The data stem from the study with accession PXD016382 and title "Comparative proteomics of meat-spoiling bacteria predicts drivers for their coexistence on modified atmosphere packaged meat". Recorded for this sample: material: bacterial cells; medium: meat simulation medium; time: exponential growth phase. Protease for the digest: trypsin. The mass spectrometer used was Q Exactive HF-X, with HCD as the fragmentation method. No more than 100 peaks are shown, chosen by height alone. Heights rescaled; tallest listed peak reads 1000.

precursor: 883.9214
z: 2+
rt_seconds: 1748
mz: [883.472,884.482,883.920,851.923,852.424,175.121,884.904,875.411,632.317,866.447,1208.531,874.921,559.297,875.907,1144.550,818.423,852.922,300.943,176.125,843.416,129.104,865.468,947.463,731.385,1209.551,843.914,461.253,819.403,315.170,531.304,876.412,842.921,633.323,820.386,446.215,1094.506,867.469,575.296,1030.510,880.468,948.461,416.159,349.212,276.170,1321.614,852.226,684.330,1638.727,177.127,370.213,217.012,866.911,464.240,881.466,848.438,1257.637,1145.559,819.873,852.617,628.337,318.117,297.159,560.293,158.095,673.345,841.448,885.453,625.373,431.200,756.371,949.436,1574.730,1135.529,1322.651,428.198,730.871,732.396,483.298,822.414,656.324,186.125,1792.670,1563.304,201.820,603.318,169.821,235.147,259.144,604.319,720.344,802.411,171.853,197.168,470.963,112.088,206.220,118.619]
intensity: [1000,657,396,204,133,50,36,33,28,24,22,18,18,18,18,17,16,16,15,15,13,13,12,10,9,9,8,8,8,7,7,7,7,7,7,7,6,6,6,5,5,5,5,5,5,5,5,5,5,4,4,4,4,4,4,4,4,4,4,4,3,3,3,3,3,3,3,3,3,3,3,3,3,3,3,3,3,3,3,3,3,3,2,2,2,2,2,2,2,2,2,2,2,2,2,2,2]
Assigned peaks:
m/z 175.121: y(1)
m/z 276.170: y(2)
m/z 461.253: y(4)
m/z 575.296: y(5)
m/z 632.317: y(6)
m/z 731.385: y(7)
m/z 818.423: y(8)
m/z 947.463: y(9)
m/z 1094.506: y(10)
m/z 1208.531: y(11)
m/z 1321.614: y(12)
m/z 1638.727: y(15)
m/z 819.873: y(15)^2
m/z 186.125: b(2)
m/z 315.170: b(3)
m/z 446.215: b(4)
m/z 559.297: b(5)
m/z 673.345: b(6)
m/z 820.386: b(7)
m/z 949.436: b(8)
m/z 1135.529: b(10)
m/z 158.095: y(1)-NH3
m/z 259.144: y(2)-NH3
m/z 1144.550: y(11)-CH4SO
m/z 1257.637: y(12)-CH4SO
m/z 297.159: b(3)-H2O
m/z 428.198: b(4)-H2O
m/z 656.324: b(6)-NH3
m/z 1574.730: b(15)-H2O
m/z 531.304: a(5)
m/z 851.923: prec-CH4SO^2
m/z 874.921: prec-H2O^2
m/z 875.411: prec-NH3^2
m/z 883.920: prec^2
m/z 318.117: GEM internal
m/z 431.200: GEMI internal
m/z 112.088: Imm-R-NH3
m/z 176.125: y(1) M+1
m/z 177.127: y(1) M+2
m/z 633.323: y(6) M+1
m/z 852.424: prec-CH4SO^2 M+1
m/z 852.922: prec-CH4SO^2 M+2
m/z 875.907: prec-NH3^2 M+1
m/z 876.412: prec-NH3^2 M+2
m/z 948.461: y(9) M+1
m/z 1145.559: y(11)-CH4SO M+1
ID: KGEMINM[+15.9949]ESVGNGQTR
Probability correct: 0.99
Modified residues: oxidation on M7; Formula: C69H119N23O27S2; Calculated monoisotopic mass: 1765.8087 Da; Protein: Large ribosomal subunit assembly factor BipA (typA, A0A9Q3SWS9); Neutral mass: 1765.828 Da; Residues whose order the peaks leave open: G13-Q14